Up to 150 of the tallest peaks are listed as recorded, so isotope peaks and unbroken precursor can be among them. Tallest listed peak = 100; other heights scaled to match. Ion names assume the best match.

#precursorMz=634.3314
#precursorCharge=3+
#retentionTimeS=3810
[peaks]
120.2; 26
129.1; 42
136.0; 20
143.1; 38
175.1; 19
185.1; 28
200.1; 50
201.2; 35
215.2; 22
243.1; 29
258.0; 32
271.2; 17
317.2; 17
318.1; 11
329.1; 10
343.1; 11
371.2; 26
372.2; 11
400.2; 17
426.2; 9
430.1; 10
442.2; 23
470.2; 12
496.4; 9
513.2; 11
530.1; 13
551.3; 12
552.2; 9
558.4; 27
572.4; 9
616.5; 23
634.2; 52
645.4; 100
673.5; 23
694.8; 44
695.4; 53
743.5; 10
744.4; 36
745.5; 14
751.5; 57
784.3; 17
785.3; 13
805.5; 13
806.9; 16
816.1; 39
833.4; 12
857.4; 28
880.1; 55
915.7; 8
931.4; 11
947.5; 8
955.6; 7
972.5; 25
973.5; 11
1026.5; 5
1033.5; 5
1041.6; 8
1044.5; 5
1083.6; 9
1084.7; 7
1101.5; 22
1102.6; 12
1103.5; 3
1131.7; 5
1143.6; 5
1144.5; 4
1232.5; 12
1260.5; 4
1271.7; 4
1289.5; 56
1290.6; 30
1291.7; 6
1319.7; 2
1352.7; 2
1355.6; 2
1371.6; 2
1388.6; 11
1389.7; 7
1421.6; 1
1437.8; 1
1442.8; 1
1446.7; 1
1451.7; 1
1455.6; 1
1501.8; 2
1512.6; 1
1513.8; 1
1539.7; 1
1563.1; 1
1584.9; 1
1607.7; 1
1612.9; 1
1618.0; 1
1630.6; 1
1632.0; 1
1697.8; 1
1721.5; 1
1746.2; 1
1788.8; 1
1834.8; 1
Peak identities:
317.2 → y2
558.4 → y4
673.5 → y5
744.4 → y6
857.4 → y7
972.5 → y8
1101.5 → y9
551.3 → y9²⁺
1232.5 → y10
1289.5 → y11
645.4 → y11²⁺
1388.6 → y12
694.8 → y12²⁺
1501.8 → y13
751.5 → y13²⁺
816.1 → y14²⁺
880.1 → y16²⁺
915.7 → y17²⁺
143.1 → b2
200.1 → b3
271.2 → b4
136.0 → b4²⁺
400.2 → b5
513.2 → b6
1044.5 → b11
129.1 → y1-H2O
955.6 → y8-NH3
1271.7 → y11-H2O
806.9 → y14-H2O²⁺
1026.5 → b11-H2O
243.1 → a4
784.3 → b16-H2O²⁺ or b16-NH3²⁺
745.5 → y6+i
973.5 → y8+i
1102.6 → y9+i
1290.6 → y11+i
1389.7 → y12+i
Suggested sequence: AAGAELVGMEDLADQIK[Acetyl]K, probability 0.25 / something unlisted, probability 0.75

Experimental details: Proteolysis was carried out with trypsin. Instrument and fragmentation method: Orbitrap Fusion, HCD. Fragment m/z values are accurate only to about 0.5.